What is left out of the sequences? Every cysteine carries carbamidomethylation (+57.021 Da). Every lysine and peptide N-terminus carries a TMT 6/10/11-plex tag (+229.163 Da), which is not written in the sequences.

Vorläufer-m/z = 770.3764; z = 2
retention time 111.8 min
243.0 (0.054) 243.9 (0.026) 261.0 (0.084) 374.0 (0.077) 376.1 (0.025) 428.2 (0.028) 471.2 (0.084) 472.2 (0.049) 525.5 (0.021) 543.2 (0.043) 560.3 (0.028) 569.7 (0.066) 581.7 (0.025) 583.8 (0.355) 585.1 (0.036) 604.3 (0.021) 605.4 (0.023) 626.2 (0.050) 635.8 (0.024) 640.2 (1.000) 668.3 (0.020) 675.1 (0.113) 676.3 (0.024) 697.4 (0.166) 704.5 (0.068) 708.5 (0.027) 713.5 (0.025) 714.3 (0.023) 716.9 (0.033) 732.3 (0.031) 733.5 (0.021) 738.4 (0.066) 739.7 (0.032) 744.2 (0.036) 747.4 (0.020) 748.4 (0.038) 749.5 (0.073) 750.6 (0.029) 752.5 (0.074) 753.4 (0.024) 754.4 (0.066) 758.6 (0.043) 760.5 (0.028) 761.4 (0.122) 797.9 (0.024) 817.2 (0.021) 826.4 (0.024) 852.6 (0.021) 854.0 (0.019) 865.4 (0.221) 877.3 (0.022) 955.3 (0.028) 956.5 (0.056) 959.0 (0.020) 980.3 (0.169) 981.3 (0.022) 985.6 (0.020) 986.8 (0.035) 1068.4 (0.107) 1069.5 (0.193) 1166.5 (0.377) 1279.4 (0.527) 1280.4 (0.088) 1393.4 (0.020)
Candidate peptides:
* VCNYVDWIQN [75%]
Neutral mass: 1538.738 Da
Annotation:
mz,ion
261.0,y2 +QN
374.0,y3 +I
560.3,y4 +W
675.1,y5 +D
865.4,b5
980.3,b6 +D
1166.5,b7 +W
1279.4,b8 +I
243.0,y2-H2O
543.2,y4-NH3
471.2,b2-H2O
585.1,b3-H2O
761.4,prec-H2O++
676.3,y5 M+1
981.3,b6 M+1
1280.4,b8 M+1

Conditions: The origin of the sample is Mus musculus. Jejunal tissue lysed by bead-beating, trypsin digested, TMT 6-plex labelled, C18 nanoLC 120 min gradient, Orbitrap Fusion Lumos with MS2 and MS3 (SPS) acquisition. Proteins were digested with trypsin. Peptides were fragmented with CID and the spectra were recorded on Orbitrap Fusion Lumos. The fragment scans are low resolution (about ±0.5 m/z).